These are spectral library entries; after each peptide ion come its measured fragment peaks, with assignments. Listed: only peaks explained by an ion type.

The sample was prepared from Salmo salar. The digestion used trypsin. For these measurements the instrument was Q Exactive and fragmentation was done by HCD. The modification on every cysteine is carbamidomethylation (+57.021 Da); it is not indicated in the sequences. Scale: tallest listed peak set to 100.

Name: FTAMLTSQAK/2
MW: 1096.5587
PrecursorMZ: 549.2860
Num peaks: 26
101.071 5 immonium Q
104.053 5 immonium M
120.081 100 immonium F
129.102 20 y(1)-H2O
130.086 11 y(1)-NH3
145.097 8 int(TA-CO)
147.112 9 y(1)
173.092 10 int(TA)
175.090 8 int(AM-CO)
200.139 5 y(2)-H2O
203.084 9 int(AM)
218.150 14 y(2)
221.128 52 a(2)
231.113 55 b(2)-H2O
249.123 18 b(2)
302.149 24 b(3)-H2O
304.133 5 int(TAM)
320.161 10 b(3)
329.182 6 y(3)-NH3
346.210 7 y(3)
388.182 6 int(TSQA)
433.240 19 y(4)
534.288 30 y(5)
647.373 29 y(6)
778.412 23 y(7)
849.452 48 y(8)
Confidence: very strong

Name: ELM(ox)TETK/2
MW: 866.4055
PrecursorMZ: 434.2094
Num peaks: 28
101.107 5 immonium K
102.055 30 a(1)
104.053 28 immonium M
129.102 71 y(1)-H2O
130.086 40 y(1)-NH3
147.112 59 y(1)
203.102 6 int(TE-CO)
213.087 10 int(TE-H2O)
215.138 55 a(2)
225.123 41 b(2)-H2O
230.150 19 y(2)-H2O
230.624 17 y(4)-H2O²⁺
231.097 12 int(TE)
243.133 6 b(2)
248.160 100 y(2)
249.090 7 int(M(ox)T)
304.139 12 y(5)-H2O²⁺
304.636 6 y(5)-NH3²⁺
326.172 7 b(3)-CH4SO
332.146 7 int(TET)
359.192 33 y(3)-H2O
360.683 7 y(6)-H2O²⁺
372.157 29 b(3)-H2O
377.201 13 y(3)
460.238 26 y(4)-H2O
478.250 65 y(4)
561.287 16 y(5)-CH4SO
625.285 22 y(5)
Confidence: very strong